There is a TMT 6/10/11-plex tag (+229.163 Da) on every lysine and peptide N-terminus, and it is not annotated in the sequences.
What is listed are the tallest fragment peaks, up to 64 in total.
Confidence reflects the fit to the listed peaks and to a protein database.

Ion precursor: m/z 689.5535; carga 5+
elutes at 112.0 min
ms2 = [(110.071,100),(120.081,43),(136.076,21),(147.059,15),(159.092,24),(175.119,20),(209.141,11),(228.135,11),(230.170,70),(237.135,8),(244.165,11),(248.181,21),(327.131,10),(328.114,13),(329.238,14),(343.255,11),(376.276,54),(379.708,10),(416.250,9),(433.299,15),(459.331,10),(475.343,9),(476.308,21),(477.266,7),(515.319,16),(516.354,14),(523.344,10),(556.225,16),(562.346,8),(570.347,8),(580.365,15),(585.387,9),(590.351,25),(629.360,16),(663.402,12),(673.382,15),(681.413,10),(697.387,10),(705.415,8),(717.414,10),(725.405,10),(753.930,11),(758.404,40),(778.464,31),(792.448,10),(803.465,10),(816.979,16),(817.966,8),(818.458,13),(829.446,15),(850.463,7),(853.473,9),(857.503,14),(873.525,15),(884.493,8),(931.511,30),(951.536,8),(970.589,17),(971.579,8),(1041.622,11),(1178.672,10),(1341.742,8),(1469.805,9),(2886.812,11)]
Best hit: WVNEAQEAASSDNIMVQYHALGLLYHVR 90%
Modified residues: only the fixed ones
Elemental formula: C151[13C]4H236N41[15N]O45S
Error: +0.5 ppm
Intensity explained: 38%
Bonds covered: 13 of 27
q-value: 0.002
Taxon: Homo sapiens
Measured neutral mass: 3442.731 Da
Annotation: 110.07: immonium H; 136.08: immonium Y; 159.09: immonium W; 175.12: y1; 230.17: whole tag; 416.25: b1; 515.32: b2; 629.36: b3; 758.40: b4; 829.45: b5; 850.46: y14(2+); 857.50: y7; 970.59: y8; 1041.62: y9; 1178.67: y10; 1341.74: y11; 1469.81: y12

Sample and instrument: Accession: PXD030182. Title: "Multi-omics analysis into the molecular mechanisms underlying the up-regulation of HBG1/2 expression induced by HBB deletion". The analysed material came from Homo sapiens. Experimental condition: strain: HUDEP2; material: cells; mixed conditions: wild type and HBB knockout. Enzyme: trypsin. The instrument in this experiment was LTQ Orbitrap; ions were fragmented by HCD.